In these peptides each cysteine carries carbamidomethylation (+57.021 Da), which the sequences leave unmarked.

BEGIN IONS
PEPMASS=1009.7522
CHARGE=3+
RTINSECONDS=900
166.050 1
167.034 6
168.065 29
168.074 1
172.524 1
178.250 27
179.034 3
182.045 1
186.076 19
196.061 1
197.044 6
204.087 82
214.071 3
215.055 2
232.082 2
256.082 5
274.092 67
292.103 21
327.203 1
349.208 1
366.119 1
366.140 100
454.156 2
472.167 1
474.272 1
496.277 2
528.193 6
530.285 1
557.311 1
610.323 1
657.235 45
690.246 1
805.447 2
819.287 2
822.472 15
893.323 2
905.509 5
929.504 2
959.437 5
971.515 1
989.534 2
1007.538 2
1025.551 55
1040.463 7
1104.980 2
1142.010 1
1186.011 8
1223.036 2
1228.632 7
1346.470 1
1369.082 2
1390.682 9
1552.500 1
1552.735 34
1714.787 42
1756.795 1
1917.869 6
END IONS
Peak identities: {"349.208": "y3+", "496.277": "y4+", "610.323": "y5+", "327.203": "b3+", "474.272": "b4+", "557.311": "b5-H2O+", "168.065": "HexNAc-2H2O oxonium", "186.076": "HexNAc-H2O oxonium", "204.087": "HexNAc oxonium", "274.092": "NeuAc-H2O oxonium", "292.103": "NeuAc oxonium", "366.140": "HexHexNAc oxonium", "528.193": "Hex2HexNAc oxonium", "657.235": "HexHexNAcNeuAc oxonium", "822.472": "Y0+", "1025.551": "Y1+", "1228.632": "Y2+", "1390.682": "Y3+", "1552.735": "Y4+", "1714.787": "Y5+"}
Call: VLN[Glycan:HexNAc4Hex5NeuAc2]FTTK - fairly confident
Theoretical neutral mass: 3026.2371 Da
Intensity explained: 81%
Backbone bonds with an ion: 3 of 6
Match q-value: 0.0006
Source protein: Complement component C6 (C6, P13671)
Species: Homo sapiens
Observed mass: 3026.235 Da
Order not shown by the fragments: V1-L2, T5-K7

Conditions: The analysed material came from Homo sapiens. Conditions of this sample: material: blood plasma IgG; clinical group: healthy control. Digestion was done with trypsin. The measurements used Orbitrap Fusion Lumos as the mass spectrometer and HCD for fragmentation.